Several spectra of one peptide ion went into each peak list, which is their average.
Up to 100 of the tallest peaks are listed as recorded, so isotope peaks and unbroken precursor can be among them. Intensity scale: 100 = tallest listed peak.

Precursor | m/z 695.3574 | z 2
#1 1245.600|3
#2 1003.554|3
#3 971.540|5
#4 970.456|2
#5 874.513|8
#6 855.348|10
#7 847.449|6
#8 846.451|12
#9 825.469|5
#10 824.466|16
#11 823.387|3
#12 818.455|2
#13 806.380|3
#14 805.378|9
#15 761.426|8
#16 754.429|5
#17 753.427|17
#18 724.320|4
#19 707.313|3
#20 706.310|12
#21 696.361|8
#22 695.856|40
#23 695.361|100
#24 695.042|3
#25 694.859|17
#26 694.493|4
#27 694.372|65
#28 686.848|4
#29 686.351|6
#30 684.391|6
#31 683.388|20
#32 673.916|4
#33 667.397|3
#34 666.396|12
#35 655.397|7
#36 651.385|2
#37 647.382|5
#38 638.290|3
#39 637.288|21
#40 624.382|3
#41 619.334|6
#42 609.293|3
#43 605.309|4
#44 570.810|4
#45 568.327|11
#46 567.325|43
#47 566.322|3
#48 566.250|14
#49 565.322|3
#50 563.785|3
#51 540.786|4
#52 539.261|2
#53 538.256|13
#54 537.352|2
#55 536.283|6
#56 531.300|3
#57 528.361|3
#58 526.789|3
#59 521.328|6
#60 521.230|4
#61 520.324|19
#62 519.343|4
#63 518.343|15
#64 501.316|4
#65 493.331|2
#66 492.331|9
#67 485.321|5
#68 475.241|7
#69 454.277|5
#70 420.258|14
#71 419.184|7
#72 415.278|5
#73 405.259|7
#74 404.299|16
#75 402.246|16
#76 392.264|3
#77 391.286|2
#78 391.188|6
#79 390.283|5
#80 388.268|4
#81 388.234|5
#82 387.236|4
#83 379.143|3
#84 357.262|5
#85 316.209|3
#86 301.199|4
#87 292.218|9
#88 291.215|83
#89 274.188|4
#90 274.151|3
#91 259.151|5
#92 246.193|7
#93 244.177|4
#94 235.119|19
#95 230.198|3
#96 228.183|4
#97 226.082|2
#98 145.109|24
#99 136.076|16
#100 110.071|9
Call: (+144.10)-NC(+57.02)FASVFEK(+144.10)
Match probability: 0.99
Other candidates: none found
Elemental formula: C57[13C]6H96N14[15N]2O17S
Calculated mass: 1388.7002 Da
Explained intensity: 55%
Bond coverage: 8 of 8
Annotated peaks:
- 291.215: y1
- 420.258: y2
- 567.325: y3
- 666.396: y4
- 753.427: y5
- 824.466: y6
- 971.540: y7
- 259.151: b1
- 419.184: b2
- 566.250: b3
- 637.288: b4
- 724.320: b5
- 823.387: b6
- 970.456: b7
- 274.188: y1-NH3
- 402.246: y2-H2O
- 706.310: b5-H2O
- 805.378: b6-H2O
- 391.188: a2
- 538.256: a3
- 609.293: a4
- 686.351: precursor-H2O^2
- 695.361: precursor^2
- 379.143: internal C(+57.02)FA
- 145.109: cleaved tag
- 292.218: y1 M+1
- 539.261: a3 M+1
- 568.327: y3 M+1
- 638.290: b4 M+1
- 667.397: y4 M+1
- 686.848: precursor-H2O^2 M+1
- 695.856: precursor^2 M+1
- 696.361: precursor^2 M+2
- 707.313: b5-H2O M+1
- 754.429: y5 M+1
- 806.380: b6-H2O M+1
- 825.469: y6 M+1

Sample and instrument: Source species: Plasmodium falciparum. Fragmentation was done with HCD.